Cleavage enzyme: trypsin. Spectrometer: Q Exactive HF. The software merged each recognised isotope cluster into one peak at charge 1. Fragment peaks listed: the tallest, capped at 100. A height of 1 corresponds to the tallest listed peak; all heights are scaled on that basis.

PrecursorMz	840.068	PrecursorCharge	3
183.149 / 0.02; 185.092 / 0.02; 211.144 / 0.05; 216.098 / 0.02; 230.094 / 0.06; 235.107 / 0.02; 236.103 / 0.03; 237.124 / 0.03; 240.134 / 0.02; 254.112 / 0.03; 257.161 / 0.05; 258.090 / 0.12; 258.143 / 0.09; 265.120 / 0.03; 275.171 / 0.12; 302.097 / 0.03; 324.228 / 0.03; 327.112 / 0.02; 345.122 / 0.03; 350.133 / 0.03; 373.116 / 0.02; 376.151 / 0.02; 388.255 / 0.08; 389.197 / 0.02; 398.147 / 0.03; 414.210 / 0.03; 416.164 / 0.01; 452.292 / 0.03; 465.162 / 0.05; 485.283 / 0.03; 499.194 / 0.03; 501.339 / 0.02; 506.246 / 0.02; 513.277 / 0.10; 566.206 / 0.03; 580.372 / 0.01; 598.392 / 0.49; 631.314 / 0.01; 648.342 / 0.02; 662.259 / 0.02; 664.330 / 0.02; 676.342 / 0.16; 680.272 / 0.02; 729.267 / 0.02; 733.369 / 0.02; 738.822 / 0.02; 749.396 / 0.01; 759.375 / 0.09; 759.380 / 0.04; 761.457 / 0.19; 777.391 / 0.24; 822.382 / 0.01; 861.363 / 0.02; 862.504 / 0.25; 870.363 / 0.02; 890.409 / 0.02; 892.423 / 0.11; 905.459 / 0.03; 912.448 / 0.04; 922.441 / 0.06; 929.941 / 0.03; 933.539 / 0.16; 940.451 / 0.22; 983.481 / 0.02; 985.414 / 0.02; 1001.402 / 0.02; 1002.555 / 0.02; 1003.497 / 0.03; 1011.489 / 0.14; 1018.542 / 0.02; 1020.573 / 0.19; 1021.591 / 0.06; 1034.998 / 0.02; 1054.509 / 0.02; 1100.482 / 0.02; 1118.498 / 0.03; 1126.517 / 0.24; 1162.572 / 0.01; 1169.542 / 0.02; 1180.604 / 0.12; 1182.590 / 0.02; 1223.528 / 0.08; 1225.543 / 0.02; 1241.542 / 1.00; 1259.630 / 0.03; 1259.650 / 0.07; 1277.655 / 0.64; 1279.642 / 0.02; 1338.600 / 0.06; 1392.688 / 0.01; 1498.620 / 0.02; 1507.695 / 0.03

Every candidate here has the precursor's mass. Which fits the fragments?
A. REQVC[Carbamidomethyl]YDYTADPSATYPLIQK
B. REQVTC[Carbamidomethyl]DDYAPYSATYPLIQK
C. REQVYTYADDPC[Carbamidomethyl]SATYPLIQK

C fits best. Match counts for b and y ions: 11 for A, 11 for B and 23 for C.

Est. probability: 99%
Marked peaks: 1241.542 is b10, 1277.655 is y11, 598.392 is y5, 862.504 is y7, 777.391 is b6, 1126.517 is b9, 940.451 is b7, 1020.573 is y9, 761.457 is y6, 676.342 is b5, 933.539 is y8, 1011.489 is b8, 275.171 is y2, 1180.604 is y10, 258.090 is int PC[Carbamidomethyl], 513.277 is b4, 258.143 is y2-17, 388.255 is y3, 1223.528 is b10-18, 1259.650 is y11-18, 230.094 is int PC[Carbamidomethyl]-28, 922.441 is b7-18, 1338.600 is b11, 211.144 is int PL, 257.161 is y2-18, 465.162 is int YADD, 759.380 is b6-18, 324.228 is int PLI, 485.283 is a4, 345.122 is int PC[Carbamidomethyl]S, 302.097 is int ADD, 265.120 is int YT, 350.133 is int YAD, 237.124 is int YT-28, 414.210 is b3, 389.197 is b6^2, 183.149 is int PL-28, 327.112 is int PC[Carbamidomethyl]S-18, 1002.555 is y9-18, 680.272 is int PC[Carbamidomethyl]SATY, 870.363 is b15-18^2, 1498.620 is b12, 648.342 is a5, 235.107 is int YA, 506.246 is b8^2, 373.116 is int DPC[Carbamidomethyl], 501.339 is y4, 749.396 is a6, 1392.688 is y12